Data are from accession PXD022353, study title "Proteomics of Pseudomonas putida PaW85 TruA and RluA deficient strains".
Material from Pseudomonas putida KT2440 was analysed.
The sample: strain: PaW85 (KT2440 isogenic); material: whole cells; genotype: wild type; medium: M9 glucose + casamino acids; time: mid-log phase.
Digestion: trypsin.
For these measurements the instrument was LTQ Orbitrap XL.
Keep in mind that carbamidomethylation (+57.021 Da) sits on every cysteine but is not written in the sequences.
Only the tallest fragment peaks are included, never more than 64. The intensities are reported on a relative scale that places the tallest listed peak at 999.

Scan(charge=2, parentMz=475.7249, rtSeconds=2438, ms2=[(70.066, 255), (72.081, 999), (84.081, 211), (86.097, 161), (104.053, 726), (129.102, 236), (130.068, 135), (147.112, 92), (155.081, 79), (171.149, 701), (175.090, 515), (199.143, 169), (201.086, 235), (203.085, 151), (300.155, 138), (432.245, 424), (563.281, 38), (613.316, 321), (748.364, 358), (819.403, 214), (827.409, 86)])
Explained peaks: 147.112 (y_1 +K); 432.245 (y_4 +PST); 563.281 (y_5 +M); 748.364 (y_7 +GQ); 819.403 (y_8 +A); 203.085 (b_2 +MA); 129.102 (y_1-H2O); 175.090 (a_2); 70.066 (immonium P); 84.081 (immonium K-NH3); 104.053 (immonium M)
Interpretation: MAGQMPSTK
P(correct): 99%
Chemical formula: C38H67N11O13S2
Mass error: -0.9 ppm
Explained intensity: 52%
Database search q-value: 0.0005
Taxon: Pseudomonas putida
Measured neutral mass: 949.435 Da